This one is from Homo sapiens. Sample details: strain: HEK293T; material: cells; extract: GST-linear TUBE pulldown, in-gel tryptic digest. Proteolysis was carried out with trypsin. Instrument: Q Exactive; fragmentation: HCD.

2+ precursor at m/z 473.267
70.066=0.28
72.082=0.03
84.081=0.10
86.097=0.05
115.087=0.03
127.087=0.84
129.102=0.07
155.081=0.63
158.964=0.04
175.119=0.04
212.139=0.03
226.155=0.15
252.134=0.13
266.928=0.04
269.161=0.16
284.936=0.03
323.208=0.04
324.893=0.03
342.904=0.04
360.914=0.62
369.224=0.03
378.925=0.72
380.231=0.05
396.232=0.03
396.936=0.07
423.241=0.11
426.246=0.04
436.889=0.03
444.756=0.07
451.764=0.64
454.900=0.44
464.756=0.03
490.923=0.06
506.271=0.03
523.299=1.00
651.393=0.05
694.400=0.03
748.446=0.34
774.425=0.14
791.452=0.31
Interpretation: GPPK[Carbamyl]PGPPR [90%]
Modified residues: carbamylation on K4; Share of listed intensity explained: 50%; Bonds covered: 7 of 8; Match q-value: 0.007; Source protein: E3 ubiquitin-protein ligase RNF31 (RNF31, Q96EP0); Taxon: Homo sapiens; Neutral mass: 944.519 Da
Ion assignments: 70.066 imm P | 127.087 a2 | 155.081 b2 | 175.119 y1 | 252.134 b3 | 269.161 internal PK[Carbamyl] | 369.224 y3 | 396.232 y7^2 | 426.246 y4 | 444.756 y8^2 | 464.756 p-17^2 | 506.271 y5-17 | 523.299 y5 | 694.400 y6 | 774.425 y7-17 | 791.452 y7